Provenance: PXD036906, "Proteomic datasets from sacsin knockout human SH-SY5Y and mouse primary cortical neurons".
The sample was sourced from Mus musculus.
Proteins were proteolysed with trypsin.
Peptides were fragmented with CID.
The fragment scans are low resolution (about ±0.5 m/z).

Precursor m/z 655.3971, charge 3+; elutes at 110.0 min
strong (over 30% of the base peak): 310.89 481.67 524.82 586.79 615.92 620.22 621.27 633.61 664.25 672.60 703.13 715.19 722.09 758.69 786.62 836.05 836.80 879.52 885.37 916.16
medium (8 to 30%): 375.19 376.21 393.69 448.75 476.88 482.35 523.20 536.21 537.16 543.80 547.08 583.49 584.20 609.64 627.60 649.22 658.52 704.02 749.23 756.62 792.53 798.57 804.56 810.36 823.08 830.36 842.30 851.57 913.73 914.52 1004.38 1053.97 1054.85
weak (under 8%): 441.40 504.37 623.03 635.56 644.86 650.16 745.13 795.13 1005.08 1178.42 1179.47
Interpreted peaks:
715.19 b11²⁺
536.21 y2
376.21 y1
476.88 b7²⁺
523.20 b3-H2O
649.22 y3
810.36 y12²⁺
658.52 b10²⁺
393.69 y4²⁺
537.16 y2 isotope
795.13 b12²⁺
441.40 b6²⁺
650.16 y3 isotope
Rank 1: (tmt)-DPVILNALLHIC(cam)K(tmt)
Match confidence: 0.90
PTMs: a TMT 6/10/11-plex tag on the N-terminus, carbamidomethylation on C12 and a TMT 6/10/11-plex tag on K13 | Molecular formula: C84[13C]8H156N20[15N]2O22S | Mass error: +0.0 ppm | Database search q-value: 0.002 | Protein: VPS35 endosomal protein-sorting factor-like (Vps35l, Q8BWQ6) | Position in protein: 603-615 | Organism: Mus musculus | Measured neutral mass: 1963.169 Da